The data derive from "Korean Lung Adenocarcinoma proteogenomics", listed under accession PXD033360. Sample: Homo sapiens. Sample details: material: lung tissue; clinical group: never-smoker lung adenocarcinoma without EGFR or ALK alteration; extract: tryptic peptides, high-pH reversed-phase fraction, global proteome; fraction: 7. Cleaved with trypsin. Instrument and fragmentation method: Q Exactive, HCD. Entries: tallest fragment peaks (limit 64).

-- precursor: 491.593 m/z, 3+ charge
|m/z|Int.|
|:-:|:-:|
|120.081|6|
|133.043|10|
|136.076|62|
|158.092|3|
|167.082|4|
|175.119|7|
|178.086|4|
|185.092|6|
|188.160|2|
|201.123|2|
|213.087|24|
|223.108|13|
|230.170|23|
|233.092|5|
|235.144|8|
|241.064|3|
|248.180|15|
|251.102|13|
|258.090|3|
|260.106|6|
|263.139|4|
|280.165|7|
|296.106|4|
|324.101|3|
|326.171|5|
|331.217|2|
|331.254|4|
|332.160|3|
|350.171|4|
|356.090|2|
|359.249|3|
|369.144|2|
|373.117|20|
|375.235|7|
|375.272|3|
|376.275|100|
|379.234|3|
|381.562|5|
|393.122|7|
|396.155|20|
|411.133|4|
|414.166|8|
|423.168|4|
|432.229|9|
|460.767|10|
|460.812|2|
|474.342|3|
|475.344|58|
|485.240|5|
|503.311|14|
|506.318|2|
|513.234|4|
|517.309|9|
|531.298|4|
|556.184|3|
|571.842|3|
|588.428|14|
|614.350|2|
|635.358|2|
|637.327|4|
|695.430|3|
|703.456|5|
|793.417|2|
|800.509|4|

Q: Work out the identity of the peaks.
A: y1 at 376.275, y2 at 475.344, y3 at 588.428, y4 at 703.456, y5 at 800.509, b2 at 251.102, b3 at 414.166, b4 at 513.234, y1-NH3 at 359.249, b2-H2O at 233.092, b3-H2O at 396.155, a2 at 223.108, a4 at 485.240, internal-PD-CO at 185.092, internal-PD at 213.087, internal-YV-CO at 235.144, internal-C[+57.0215]P at 258.090, internal-VC[+57.0215] at 260.106, internal-YV at 263.139, internal-PDL at 326.171, internal-SYV-H2O at 332.160, internal-SYV at 350.171, internal-C[+57.0215]PD at 373.117, internal-YVC[+57.0215] at 423.168, imm. C(cam) at 133.043, imm. Y at 136.076, tag ion at 230.170

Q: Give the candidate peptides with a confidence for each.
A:
  YSYVC[+57.0215]PDLVK[+229.1629], 99%

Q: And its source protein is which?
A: Actin-related protein 3 (ACTR3, P61158), residues 231 to 240.